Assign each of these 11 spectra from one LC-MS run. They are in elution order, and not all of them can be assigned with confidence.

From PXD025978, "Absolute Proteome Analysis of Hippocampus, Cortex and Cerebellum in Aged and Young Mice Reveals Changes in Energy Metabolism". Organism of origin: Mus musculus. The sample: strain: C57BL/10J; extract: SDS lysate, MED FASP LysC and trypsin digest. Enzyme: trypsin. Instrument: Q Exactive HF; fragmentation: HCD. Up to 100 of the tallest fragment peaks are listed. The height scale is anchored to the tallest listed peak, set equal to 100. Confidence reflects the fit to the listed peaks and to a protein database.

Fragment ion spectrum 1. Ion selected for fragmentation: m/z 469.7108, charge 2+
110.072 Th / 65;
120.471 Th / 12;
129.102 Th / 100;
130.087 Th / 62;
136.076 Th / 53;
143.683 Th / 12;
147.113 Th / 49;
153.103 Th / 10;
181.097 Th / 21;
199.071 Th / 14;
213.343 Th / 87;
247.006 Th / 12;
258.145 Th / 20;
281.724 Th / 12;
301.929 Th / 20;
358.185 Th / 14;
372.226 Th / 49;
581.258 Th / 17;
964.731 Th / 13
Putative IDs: unidentified
Measured neutral mass: 937.407 Da

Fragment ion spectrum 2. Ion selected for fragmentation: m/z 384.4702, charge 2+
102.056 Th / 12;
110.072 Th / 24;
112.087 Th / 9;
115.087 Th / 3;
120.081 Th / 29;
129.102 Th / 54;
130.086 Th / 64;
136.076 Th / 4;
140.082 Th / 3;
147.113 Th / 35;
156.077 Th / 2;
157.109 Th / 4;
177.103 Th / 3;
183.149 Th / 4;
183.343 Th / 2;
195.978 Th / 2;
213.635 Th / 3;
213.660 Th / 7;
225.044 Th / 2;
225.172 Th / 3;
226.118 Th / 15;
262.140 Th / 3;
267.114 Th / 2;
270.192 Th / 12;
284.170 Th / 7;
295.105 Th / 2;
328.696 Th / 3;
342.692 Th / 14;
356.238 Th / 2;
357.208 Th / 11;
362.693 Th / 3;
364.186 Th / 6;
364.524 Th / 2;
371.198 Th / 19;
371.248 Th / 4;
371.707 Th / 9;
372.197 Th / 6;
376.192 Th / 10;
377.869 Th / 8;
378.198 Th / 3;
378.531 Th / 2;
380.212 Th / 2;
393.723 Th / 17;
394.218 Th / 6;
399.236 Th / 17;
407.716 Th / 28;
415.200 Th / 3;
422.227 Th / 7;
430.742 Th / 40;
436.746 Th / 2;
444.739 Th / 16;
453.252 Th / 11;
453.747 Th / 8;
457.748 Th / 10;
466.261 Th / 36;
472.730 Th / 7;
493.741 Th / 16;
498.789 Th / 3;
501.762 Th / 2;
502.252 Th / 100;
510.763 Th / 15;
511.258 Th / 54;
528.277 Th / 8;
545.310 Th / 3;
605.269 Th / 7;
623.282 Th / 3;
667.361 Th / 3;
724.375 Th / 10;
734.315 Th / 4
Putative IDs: unassigned
Measured neutral mass: 766.926 Da

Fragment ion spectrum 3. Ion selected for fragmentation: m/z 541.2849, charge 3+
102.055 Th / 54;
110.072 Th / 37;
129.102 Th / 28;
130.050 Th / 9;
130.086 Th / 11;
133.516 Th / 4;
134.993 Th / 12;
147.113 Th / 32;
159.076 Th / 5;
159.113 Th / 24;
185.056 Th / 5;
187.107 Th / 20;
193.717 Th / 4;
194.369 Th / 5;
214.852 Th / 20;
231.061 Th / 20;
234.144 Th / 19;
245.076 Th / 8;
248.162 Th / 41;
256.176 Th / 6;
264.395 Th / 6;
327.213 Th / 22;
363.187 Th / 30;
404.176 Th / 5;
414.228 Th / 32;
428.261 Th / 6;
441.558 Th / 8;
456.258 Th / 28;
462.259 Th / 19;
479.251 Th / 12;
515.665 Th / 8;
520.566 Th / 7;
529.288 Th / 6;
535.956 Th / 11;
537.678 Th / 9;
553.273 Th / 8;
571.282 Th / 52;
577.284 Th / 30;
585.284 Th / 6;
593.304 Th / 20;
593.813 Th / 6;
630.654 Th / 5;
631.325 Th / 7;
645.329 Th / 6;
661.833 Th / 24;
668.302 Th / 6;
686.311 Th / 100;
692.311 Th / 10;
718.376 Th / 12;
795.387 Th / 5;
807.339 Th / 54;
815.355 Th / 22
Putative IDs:
* SVLHGVSDSRNHVSK | 0.95
Modifications: none | Elemental formula: C67H112N24O23 | Protein match: BTB/POZ domain-containing protein 8 (Btbd8, D3YUB6) | Measured neutral mass: 1620.833 Da
Peak identities: y(1) at 147.113, y(2) at 234.144, y(7)^2 at 414.228, y(11)^2 at 593.304, y(12)^2 at 661.833, y(12)^3 at 441.558, y(13)^2 at 718.376, y(13)^3 at 479.251, b(2) at 187.107, b(8) at 795.387, b(12)^2 at 645.329, y(1)-H2O at 129.102, y(1)-NH3 at 130.086, a(2) at 159.113, immonium H at 110.072
Apparently also in the isolation window: RVAEDDEDDDVDTK, 3+, precursor 541.23. Ions: y(2) at 248.162, b(2) at 256.176, b(3) at 327.213, y(3) at 363.187, b(4) at 456.258, y(4) at 462.259, b(5) at 571.282, y(5) at 577.284, b(6) at 686.311, y(6) at 692.311, y(7) at 807.339, b(7) at 815.355

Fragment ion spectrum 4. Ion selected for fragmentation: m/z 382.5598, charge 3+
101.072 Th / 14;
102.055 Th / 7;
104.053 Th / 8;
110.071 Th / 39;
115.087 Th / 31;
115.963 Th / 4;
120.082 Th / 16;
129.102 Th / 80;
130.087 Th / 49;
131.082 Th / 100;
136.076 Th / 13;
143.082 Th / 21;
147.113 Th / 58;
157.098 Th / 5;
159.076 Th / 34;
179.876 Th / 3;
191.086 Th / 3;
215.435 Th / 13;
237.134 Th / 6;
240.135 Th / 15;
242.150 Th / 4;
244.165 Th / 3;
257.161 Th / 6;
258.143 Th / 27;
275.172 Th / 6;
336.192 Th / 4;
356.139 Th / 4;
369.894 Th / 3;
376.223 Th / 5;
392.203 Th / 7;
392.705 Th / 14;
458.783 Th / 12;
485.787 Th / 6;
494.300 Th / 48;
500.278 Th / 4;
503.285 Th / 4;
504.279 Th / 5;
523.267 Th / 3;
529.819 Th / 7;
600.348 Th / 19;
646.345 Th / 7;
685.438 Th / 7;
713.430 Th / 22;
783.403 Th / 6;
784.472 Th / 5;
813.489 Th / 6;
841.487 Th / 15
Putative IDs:
* SAATRATVLQK | 0.90
Modifications: none | Elemental formula: C48H88N16O16 | Protein match: Dolichyl-diphosphooligosaccharide--protein glycosyltransferase subunit 2 (Rpn2, Q9DBG6) | Measured neutral mass: 1144.658 Da
Peak identities: y(1) at 147.113, y(2) at 275.172, y(4)^2 at 244.165, y(8)^2 at 458.783, y(9)^2 at 494.300, y(10)^2 at 529.819, b(2) at 159.076, b(10)^2 at 500.278, y(1)-H2O at 129.102, y(1)-NH3 at 130.087, y(2)-H2O at 257.161, y(2)-NH3 at 258.143, y(9)-NH3^2 at 485.787, a(2) at 131.082, internal AA-CO at 115.087, internal AA at 143.082, internal LQ at 242.150, immonium Q at 101.072

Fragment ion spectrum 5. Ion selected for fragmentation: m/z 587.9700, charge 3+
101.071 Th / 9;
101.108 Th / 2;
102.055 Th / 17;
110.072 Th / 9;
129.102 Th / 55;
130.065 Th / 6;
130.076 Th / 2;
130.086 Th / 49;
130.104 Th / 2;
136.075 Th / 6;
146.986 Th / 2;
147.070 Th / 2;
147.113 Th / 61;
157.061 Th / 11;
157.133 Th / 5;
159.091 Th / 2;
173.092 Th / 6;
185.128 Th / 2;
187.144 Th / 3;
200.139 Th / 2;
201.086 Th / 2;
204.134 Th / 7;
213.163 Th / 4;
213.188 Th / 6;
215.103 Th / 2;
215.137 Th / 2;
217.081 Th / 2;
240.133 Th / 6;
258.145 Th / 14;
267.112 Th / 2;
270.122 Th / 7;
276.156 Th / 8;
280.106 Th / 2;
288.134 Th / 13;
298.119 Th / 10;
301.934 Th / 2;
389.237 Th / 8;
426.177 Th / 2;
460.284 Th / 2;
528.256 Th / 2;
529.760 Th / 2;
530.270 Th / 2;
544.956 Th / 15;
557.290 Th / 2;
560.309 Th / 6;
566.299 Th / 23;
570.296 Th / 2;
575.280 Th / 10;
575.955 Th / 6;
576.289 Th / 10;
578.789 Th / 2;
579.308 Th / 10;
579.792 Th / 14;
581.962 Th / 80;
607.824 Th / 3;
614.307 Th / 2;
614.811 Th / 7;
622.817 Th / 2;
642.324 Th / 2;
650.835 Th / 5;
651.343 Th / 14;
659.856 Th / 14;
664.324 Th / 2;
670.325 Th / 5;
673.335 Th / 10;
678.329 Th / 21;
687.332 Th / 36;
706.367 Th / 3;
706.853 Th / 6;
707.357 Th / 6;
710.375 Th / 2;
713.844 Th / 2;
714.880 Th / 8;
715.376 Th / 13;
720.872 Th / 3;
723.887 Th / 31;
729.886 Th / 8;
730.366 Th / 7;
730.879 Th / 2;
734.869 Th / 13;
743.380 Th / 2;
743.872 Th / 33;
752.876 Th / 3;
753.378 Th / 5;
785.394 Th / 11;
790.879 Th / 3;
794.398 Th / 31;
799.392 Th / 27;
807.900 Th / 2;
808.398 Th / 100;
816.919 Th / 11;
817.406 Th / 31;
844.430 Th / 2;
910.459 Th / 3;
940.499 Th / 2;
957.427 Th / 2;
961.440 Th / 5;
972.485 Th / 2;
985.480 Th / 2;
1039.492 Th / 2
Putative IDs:
* EWQSSQRRVSELEK | 0.95
Modifications: none | Elemental formula: C74H120N24O26 | Protein match: Early endosome antigen 1 (Eea1, Q8BL66) | Measured neutral mass: 1760.888 Da
Peak identities: y(1) at 147.113, y(2) at 276.156, y(3) at 389.237, y(11)^2 at 659.856, y(12)^2 at 723.887, y(13)^2 at 816.919, y(13)^3 at 544.956, b(8)^2 at 529.760, b(10)^2 at 622.817, b(11)^2 at 687.332, b(12)^2 at 743.872, b(13)^2 at 808.398, y(1)-H2O at 129.102, y(1)-NH3 at 130.086, y(2)-H2O at 258.145, y(10)-NH3^2 at 607.824, y(11)-NH3^2 at 651.343, y(12)-H2O^2 at 714.880, y(12)-NH3^2 at 715.376, b(2)-H2O at 298.119, b(3)-H2O at 426.177, b(9)-H2O^2 at 570.296, b(11)-H2O^2 at 678.329, b(12)-H2O^2 at 734.869, b(13)-H2O^2 at 799.392, a(1) at 102.055, a(2) at 288.134, p-H2O^3 at 581.962, internal SE at 217.081, immonium Q at 101.071, immonium K at 101.108, immonium W at 159.091

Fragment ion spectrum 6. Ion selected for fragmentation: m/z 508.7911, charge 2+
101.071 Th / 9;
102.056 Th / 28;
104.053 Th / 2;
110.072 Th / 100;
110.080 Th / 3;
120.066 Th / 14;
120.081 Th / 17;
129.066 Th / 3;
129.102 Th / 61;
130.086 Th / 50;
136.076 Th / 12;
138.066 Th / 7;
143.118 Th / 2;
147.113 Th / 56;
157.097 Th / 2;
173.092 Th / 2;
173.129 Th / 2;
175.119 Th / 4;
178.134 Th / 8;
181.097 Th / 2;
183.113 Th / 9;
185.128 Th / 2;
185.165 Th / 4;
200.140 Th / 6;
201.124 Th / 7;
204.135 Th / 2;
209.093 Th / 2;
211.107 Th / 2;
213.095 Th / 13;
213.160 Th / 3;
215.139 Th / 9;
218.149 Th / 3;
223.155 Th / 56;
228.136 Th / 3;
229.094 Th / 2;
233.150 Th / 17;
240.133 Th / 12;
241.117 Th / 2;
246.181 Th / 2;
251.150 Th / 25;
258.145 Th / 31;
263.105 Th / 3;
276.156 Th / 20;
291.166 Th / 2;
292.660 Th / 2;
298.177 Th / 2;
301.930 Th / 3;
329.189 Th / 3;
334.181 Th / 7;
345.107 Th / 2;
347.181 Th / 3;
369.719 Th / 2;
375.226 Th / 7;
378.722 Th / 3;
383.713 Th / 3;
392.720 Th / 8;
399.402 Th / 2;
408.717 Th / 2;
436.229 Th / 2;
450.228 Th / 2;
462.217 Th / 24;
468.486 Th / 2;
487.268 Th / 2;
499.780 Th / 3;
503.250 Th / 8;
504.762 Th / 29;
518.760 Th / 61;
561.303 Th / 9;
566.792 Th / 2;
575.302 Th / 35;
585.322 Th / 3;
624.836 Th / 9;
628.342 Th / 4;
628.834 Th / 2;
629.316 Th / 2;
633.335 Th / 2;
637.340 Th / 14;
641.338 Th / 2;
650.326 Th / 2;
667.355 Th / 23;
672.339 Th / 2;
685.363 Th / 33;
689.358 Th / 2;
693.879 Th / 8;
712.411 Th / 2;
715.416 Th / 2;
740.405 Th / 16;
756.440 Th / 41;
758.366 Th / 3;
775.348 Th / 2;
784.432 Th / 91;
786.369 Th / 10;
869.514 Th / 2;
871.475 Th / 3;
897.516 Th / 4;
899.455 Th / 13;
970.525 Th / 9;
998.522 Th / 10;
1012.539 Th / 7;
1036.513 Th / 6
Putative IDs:
* TGRTAPTVIT | 0.55
* another sequence or form | 0.45
Measured neutral mass: 1015.568 Da
Peak identities: y(1) at 120.066, y(2) at 233.150, b(5) at 487.268, b(6)^2 at 292.660, b(7) at 685.363, b(8) at 784.432, b(8)^2 at 392.720, b(9) at 897.516, y(1)-H2O at 102.056, y(2)-H2O at 215.139, b(7)-H2O at 667.355, b(7)-H2O^2 at 334.181, b(8)-H2O^2 at 383.713, a(8) at 756.440, p-H2O^2 at 499.780, internal PTV at 298.177

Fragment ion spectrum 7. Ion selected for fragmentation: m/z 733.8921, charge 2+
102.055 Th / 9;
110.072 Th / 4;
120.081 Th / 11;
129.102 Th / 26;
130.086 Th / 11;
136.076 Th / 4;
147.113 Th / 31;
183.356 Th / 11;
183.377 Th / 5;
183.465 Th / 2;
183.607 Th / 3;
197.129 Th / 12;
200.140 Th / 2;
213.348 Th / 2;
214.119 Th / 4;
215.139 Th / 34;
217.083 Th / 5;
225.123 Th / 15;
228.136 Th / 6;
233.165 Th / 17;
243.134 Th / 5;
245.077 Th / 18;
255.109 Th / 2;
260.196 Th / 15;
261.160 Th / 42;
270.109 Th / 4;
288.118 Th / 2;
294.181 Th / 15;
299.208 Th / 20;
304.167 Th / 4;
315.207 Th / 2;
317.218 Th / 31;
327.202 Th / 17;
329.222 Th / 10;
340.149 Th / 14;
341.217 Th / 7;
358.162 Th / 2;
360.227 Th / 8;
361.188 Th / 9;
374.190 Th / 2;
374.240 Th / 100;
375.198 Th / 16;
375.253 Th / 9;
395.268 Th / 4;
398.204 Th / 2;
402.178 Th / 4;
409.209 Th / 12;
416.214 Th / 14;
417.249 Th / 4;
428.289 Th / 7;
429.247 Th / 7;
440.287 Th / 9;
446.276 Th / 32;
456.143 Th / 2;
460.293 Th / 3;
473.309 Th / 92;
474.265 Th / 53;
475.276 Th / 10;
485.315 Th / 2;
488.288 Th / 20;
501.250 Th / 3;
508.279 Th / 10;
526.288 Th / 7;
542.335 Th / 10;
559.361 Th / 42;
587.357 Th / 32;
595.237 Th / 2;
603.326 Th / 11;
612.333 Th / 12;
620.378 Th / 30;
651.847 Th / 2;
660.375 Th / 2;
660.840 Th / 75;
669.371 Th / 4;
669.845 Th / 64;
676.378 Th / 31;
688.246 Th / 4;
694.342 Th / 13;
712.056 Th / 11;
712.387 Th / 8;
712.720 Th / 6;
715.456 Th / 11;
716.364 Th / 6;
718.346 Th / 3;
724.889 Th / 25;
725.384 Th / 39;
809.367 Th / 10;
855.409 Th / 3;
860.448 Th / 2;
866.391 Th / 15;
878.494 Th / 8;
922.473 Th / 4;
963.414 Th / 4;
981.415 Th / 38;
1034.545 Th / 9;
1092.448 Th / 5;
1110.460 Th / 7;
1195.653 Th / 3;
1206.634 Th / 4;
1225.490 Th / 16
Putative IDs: not identified
Measured neutral mass: 1465.770 Da

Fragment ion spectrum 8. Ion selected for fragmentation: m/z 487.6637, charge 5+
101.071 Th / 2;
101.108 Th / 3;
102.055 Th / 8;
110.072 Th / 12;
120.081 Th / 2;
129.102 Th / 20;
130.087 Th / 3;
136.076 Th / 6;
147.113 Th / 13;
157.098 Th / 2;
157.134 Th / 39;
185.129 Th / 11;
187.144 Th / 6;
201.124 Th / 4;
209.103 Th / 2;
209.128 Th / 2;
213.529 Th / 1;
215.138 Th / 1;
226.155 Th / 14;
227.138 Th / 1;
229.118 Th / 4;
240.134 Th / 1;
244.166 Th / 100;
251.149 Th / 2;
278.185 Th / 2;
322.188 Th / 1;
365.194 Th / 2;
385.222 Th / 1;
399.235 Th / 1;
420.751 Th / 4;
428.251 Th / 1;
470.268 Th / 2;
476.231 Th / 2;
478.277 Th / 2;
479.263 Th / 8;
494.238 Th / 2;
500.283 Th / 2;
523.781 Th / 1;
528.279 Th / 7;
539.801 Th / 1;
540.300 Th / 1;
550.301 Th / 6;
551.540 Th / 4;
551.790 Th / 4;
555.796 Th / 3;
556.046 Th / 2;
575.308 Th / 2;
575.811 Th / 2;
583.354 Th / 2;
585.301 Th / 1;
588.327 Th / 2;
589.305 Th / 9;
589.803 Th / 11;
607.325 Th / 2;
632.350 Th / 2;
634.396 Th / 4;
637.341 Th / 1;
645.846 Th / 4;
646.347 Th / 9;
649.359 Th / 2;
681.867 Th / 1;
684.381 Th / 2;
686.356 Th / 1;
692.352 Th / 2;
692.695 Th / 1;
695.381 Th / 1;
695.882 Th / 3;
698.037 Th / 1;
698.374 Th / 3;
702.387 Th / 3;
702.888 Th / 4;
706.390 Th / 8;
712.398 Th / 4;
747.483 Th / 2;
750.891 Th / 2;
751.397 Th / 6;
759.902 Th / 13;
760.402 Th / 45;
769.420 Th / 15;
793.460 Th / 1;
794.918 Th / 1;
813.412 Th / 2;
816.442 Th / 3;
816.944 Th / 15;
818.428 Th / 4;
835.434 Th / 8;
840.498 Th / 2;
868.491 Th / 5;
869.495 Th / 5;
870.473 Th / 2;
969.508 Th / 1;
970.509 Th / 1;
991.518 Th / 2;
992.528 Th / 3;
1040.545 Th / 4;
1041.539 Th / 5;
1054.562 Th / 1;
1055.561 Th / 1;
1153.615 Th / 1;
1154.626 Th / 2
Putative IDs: unidentified
Measured neutral mass: 2433.282 Da

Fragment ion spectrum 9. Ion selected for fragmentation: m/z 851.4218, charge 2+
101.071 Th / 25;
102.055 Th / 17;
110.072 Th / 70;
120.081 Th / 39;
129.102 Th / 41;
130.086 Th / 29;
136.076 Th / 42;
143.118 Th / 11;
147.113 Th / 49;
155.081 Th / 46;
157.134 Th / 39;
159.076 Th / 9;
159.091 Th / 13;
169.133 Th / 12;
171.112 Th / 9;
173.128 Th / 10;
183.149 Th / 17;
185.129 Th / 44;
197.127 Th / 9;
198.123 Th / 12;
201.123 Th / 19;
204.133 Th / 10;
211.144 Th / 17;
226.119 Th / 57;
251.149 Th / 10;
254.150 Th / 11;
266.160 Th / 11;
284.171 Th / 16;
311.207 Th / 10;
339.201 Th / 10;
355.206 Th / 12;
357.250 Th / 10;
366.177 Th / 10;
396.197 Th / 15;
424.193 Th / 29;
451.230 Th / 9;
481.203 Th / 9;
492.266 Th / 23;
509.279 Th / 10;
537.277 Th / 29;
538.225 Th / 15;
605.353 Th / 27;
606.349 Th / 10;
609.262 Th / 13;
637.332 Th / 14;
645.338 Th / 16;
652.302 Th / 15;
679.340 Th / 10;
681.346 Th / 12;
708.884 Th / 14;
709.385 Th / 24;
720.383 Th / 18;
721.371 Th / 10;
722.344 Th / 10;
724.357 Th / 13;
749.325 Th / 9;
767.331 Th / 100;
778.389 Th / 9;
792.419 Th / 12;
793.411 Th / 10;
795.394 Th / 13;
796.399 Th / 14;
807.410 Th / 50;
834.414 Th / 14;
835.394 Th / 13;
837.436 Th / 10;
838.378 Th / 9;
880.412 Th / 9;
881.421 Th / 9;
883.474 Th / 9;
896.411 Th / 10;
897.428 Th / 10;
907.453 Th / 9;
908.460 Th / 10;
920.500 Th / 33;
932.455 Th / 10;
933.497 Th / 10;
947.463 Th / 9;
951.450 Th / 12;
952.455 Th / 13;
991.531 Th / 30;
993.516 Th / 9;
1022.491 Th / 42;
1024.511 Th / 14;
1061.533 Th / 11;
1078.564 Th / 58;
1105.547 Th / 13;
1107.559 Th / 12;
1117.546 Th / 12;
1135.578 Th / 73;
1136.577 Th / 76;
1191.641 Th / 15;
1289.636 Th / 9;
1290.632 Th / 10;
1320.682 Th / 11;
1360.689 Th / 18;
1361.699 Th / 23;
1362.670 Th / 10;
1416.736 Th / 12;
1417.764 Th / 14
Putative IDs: no reliable match
Measured neutral mass: 1700.829 Da

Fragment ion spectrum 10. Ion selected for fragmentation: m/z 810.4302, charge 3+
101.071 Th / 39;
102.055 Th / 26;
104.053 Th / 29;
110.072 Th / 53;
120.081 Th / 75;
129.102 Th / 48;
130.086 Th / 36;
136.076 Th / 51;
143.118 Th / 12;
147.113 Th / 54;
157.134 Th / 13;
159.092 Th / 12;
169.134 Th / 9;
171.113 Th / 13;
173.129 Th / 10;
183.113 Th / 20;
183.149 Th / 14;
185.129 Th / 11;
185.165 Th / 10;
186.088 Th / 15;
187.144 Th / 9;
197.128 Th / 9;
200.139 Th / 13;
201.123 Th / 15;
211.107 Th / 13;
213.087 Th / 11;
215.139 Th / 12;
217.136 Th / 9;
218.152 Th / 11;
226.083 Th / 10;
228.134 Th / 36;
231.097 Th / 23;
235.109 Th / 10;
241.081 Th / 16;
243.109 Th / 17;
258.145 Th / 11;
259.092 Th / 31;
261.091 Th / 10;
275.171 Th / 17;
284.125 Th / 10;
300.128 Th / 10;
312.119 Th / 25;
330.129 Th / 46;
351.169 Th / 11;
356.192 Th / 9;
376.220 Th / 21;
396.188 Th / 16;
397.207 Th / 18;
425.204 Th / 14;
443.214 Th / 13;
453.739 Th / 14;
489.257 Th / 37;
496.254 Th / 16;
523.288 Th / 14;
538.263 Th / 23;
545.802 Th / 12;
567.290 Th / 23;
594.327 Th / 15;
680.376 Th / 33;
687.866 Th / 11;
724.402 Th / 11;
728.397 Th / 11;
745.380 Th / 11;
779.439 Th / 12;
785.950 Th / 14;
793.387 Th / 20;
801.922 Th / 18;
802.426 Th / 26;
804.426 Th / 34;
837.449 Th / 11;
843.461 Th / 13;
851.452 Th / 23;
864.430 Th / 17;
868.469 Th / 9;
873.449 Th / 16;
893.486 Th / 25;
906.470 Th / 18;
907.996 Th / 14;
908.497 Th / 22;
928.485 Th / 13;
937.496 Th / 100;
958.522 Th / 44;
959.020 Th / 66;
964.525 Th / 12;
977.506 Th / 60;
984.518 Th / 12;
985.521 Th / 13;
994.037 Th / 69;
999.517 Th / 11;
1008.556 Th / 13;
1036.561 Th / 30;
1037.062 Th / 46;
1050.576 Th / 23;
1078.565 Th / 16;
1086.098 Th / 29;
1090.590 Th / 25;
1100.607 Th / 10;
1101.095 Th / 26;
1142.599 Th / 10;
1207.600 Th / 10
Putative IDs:
* EEALLGMDLVRLGLERADTAEK | 0.90
Modifications: none | Elemental formula: C103H177N29O36S | Protein match: Secernin-3 (Scrn3, Q3TMH2) | Measured neutral mass: 2428.269 Da
Peak identities: y(1) at 147.113, y(14)^2 at 785.950, y(15)^2 at 843.461, y(17)^2 at 937.496, y(18)^2 at 994.037, y(19)^2 at 1050.576, y(20)^2 at 1086.098, y(20)^3 at 724.402, b(2) at 259.092, b(3) at 330.129, b(4) at 443.214, y(1)-H2O at 129.102, y(1)-NH3 at 130.086, y(2)-H2O at 258.145, y(17)-H2O^2 at 928.485, y(18)-NH3^2 at 985.521, b(2)-H2O at 241.081, b(3)-H2O at 312.119, b(4)-H2O at 425.204, a(1) at 102.055, a(2) at 231.097, p-H2O^3 at 804.426, immonium M at 104.053

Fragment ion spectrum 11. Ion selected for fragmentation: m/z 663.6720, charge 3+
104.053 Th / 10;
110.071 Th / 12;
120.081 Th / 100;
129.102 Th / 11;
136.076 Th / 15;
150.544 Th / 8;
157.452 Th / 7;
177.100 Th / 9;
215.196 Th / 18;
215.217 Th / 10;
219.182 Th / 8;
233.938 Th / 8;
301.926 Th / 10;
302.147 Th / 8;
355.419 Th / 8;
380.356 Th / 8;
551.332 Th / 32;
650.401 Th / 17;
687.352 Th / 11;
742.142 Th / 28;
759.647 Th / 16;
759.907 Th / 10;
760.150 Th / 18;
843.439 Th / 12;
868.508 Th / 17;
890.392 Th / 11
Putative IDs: no reliable match
Measured neutral mass: 1987.994 Da